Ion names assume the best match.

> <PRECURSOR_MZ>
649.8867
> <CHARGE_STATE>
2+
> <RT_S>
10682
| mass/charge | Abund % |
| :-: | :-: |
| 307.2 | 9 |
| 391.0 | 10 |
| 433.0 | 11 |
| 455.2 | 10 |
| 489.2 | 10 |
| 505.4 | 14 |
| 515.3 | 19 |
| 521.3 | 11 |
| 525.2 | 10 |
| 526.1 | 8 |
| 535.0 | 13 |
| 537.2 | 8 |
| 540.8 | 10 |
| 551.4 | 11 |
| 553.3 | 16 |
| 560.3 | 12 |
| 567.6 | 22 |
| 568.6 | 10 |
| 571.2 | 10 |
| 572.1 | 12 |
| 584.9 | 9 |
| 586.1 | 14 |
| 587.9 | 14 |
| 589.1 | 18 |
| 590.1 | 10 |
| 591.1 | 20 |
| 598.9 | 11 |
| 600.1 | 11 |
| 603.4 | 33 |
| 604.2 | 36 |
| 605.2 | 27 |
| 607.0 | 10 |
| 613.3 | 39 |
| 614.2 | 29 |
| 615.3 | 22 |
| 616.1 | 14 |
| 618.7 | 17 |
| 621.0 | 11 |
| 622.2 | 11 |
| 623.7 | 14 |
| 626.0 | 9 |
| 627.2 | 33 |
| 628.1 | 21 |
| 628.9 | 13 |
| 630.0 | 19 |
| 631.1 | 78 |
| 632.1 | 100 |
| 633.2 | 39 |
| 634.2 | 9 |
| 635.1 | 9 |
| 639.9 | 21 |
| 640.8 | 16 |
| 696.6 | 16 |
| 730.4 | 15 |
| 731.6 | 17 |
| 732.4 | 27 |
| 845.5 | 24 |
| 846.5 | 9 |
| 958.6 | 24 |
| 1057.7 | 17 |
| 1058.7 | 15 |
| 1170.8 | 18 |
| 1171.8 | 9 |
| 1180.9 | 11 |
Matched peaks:
m/z 603.4: y5
m/z 732.4: y6
m/z 845.5: y7
m/z 958.6: y8
m/z 567.6: b5
m/z 1170.8: y10
m/z 1057.7: y9
m/z 696.6: b6
m/z 586.1: y10²⁺
m/z 568.6: b5+i
m/z 846.5: y7+i
m/z 1171.8: y10+i
Assignment: KLVILEGELER, fairly confident
Modified residues: none
Formula: C58H103N15O18
Theoretical neutral mass: 1297.7606 Da
Error: -1.3 ppm
Matched intensity: 19%
Cleavages seen: 6 of 10
Observed mass: 1297.759 Da

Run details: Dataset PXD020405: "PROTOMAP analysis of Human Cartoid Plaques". The sample was prepared from Homo sapiens. The sample: material: carotid atherosclerotic plaque tissue; clinical group: carotid atherosclerosis; method: SDS-PAGE in-gel tryptic digest, label-free LC-MS/MS; fraction: gel band 14. Enzyme: trypsin. Which fragmentation method? CID. Low-resolution MS/MS; allow 0.5 m/z on fragment masses.